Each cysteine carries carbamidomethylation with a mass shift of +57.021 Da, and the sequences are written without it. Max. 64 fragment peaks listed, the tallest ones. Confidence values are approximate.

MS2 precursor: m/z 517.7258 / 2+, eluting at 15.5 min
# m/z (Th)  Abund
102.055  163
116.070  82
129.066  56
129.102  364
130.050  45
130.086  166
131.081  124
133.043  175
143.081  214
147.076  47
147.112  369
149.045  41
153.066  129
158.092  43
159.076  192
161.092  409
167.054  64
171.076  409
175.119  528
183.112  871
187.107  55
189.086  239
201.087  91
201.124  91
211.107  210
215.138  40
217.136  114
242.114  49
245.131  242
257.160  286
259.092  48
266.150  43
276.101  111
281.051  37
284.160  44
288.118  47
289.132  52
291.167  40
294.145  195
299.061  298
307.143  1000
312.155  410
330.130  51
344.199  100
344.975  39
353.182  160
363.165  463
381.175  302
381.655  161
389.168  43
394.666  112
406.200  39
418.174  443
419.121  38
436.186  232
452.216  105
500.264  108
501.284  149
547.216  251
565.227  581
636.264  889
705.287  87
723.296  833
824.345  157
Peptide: [-17.0265]-QVTSAEECK
Confidence: 99%
Modified residues: cyclisation to pyroglutamate on the N-terminus; Formula: C41H67N11O18S; Mass error: -1.5 ppm; Bond coverage: 7 of 8; Measured neutral mass: 1033.437 Da; Residues whose order the peaks leave open: Q1-V2
Assignments:
147.112 → y1
307.143 → y2
436.186 → y3
565.227 → y4
636.264 → y5
723.296 → y6
824.345 → y7
211.107 → b2
312.155 → b3
129.102 → y1-H2O
130.086 → y1-NH3
289.132 → y2-H2O
418.174 → y3-H2O
547.216 → y4-H2O
705.287 → y6-H2O
294.145 → b3-H2O
381.175 → b4-H2O
452.216 → b5-H2O
183.112 → a2
284.160 → a3
131.081 → int SA-CO
159.076 → int SA
161.092 → int TS-CO
171.076 → int TS-H2O
189.086 → int TS
201.087 → int AE
201.124 → int VT
259.092 → int EE
288.118 → int SAE
330.130 → int AEE
389.168 → int TSAE
419.121 → int EEC
102.055 → immonium E
133.043 → immonium C(cam)

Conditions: The sample material stems from Homo sapiens. Sample details: run type: fraction series; strain: MHCC97H; material: cells; health: hepatocellular carcinoma; method: Q Exactive, data-dependent LC-MS/MS. Peptide fragmentation: HCD.